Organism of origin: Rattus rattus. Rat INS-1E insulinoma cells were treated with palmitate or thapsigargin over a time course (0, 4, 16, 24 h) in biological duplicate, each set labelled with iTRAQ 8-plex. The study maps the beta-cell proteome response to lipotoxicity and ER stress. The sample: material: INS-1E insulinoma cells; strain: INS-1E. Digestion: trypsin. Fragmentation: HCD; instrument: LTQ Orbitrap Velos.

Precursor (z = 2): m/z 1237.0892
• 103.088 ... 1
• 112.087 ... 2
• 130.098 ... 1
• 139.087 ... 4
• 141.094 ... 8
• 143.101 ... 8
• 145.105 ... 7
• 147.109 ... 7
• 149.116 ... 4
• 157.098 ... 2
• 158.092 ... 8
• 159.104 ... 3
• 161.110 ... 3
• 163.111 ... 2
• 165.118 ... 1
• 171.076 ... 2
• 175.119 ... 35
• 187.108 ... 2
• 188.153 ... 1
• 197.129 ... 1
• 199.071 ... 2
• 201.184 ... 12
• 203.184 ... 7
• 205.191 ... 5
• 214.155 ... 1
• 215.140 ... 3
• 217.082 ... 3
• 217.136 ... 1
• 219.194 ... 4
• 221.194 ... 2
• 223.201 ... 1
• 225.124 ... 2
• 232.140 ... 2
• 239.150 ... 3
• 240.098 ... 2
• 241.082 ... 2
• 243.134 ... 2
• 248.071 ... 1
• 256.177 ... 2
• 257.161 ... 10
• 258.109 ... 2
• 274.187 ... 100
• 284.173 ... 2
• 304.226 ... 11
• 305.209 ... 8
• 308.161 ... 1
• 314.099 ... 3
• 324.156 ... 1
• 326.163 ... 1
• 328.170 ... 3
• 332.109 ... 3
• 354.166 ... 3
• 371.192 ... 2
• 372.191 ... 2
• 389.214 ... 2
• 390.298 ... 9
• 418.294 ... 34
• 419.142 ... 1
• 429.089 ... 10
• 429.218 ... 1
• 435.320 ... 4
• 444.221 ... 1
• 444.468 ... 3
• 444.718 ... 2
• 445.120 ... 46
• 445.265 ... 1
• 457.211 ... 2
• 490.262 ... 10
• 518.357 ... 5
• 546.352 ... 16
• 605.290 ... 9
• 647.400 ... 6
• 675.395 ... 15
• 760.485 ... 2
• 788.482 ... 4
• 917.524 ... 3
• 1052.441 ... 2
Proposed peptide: [+304.2054]-LQELESC[+57.0215]SGLGSTSDDTDVR (firm)
Theoretical neutral mass: 2472.1593 Da
Explained intensity: 62%
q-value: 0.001
Observed mass: 2472.164 Da
Order not fixed by the main ion series: S6-L10, G11-D15
Explained peaks:
175.12  y1
274.19  y2
389.21  y3
490.26  y4
605.29  y5
1052.44  y10
418.29  b1
546.35  b2
675.40  b3
788.48  b4
917.52  b5
158.09  y1-NH3
256.18  y2-H2O
257.16  y2-NH3
372.19  y3-NH3
390.30  a1
518.36  a2
647.40  a3
760.49  a4
199.07  internal-ES-H2O
215.14  internal-EL-CO
217.08  internal-ES
225.12  internal-EL-H2O
240.10  internal-QE-H2O
243.13  internal-EL
248.07  internal-SC[+57.0215]
258.11  internal-QE
314.10  internal-DDT-H2O
332.11  internal-DDT
371.19  internal-QEL
419.14  internal-TSDD
112.09  imm. R-NH3
305.21  intact tag